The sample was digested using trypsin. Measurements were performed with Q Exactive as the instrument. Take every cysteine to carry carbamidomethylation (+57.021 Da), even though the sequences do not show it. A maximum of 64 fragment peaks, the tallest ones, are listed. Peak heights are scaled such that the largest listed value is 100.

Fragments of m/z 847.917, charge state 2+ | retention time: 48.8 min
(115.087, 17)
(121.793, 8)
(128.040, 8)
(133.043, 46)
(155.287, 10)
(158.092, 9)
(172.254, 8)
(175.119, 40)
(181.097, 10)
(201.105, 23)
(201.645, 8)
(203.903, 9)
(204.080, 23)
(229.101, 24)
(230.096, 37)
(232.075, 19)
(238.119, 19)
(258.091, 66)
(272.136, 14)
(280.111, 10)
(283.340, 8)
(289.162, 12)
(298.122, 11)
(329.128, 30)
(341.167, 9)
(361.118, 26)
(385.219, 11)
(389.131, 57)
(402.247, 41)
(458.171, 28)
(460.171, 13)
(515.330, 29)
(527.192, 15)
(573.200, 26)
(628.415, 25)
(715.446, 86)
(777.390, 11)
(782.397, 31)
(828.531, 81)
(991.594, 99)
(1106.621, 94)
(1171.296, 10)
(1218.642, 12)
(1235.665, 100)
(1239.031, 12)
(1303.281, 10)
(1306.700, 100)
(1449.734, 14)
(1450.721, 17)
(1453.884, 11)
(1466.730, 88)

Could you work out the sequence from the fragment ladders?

Precursor m/z 847.917 at 2+ works out to 1693.819 Da neutral mass.

y ladder, starting at 19.018 for water plus a proton, read from the C-terminus:
y1 175.119: +156.101 = R
y2 289.162: +114.043 = N
y3 402.247: +113.085 = L/I
y4 515.330: +113.083 = L/I
y5 628.415: +113.085 = L/I
y6 715.446: +87.031 = S
y7 828.531: +113.085 = L/I
y8 991.594: +163.063 = Y
y9 1106.621: +115.027 = D
y10 1235.665: +129.044 = E
y11 1306.700: +71.035 = A
y12 1466.730: +160.030 = C(+57.02)
End of the y ladder to MH+: 228.10 = a gap that fits D + L/I, or E + V, or M + P, or N + N (order open)

The b-ion series, read from the N-terminus, with a start of 1.007 (one proton):
b2 229.101: +228.094 = a gap that fits D + L/I, or E + V, or M + P, or N + N (order open)
b3 389.131: +160.030 = C(+57.02)
b4 460.171: +71.040 = A

Together the steps give (228.094 Da)CAEDYLSLLLNR, with each open stretch written as its mass. L stands for leucine or isoleucine, which have the same mass.

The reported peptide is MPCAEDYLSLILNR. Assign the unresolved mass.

228.094 Da is MP, whose residues add up to 228.093.
The peptide's calculated mass is 1693.817 Da.

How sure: very strong, 99%
Interpreted peaks: imm C(cam) at 133.043 | y1-NH3 at 158.092 | y1 at 175.119 | a2 at 201.105 | CA-CO internal at 204.080 | b2 at 229.101 | PC-CO internal at 230.096 | CA internal at 232.075 | PC internal at 258.091 | y2-NH3 at 272.136 | y2 at 289.162 | PCA internal at 329.128 | CAE internal at 361.118 | y3-NH3 at 385.219 | b3 at 389.131 | y3 at 402.247 | PCAE internal at 458.171 | b4 at 460.171 | y4 at 515.330 | PCAED internal at 573.200 | y5 at 628.415 | y6 at 715.446 | y13++ at 782.397 | y7 at 828.531 | y8 at 991.594 | y9 at 1106.621 | y10-NH3 at 1218.642 | y10 at 1235.665 | y11 at 1306.700 | y12 at 1466.730